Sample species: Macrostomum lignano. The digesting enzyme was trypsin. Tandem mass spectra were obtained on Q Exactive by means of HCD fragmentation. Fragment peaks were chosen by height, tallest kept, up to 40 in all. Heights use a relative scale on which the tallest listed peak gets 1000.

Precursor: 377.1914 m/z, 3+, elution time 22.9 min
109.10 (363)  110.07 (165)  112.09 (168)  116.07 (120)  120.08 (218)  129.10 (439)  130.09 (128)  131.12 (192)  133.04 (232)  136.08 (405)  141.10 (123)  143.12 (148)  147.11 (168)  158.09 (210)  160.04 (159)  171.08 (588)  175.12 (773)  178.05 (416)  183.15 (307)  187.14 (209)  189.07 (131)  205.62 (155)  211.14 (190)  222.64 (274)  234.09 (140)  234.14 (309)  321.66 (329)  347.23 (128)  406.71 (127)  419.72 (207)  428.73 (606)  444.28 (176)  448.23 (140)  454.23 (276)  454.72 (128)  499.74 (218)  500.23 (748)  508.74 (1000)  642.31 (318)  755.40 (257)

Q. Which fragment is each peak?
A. 110.07 (immonium H) | 112.09 (immonium R-NH3) | 133.04 (immonium C(cam)) | 158.09 (y1-NH3) | 175.12 (y1) | 321.66 (y4^2) | 419.72 (y6-H2O^2) | 428.73 (y6^2) | 448.23 (y3) | 499.74 (y7-H2O^2) | 500.23 (y7-NH3^2) | 508.74 (y7^2) | 642.31 (y4) | 755.40 (y5)

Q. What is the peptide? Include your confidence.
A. IC[+57.0215]TLH[+57.0215]C[+57.0215]IR - 90%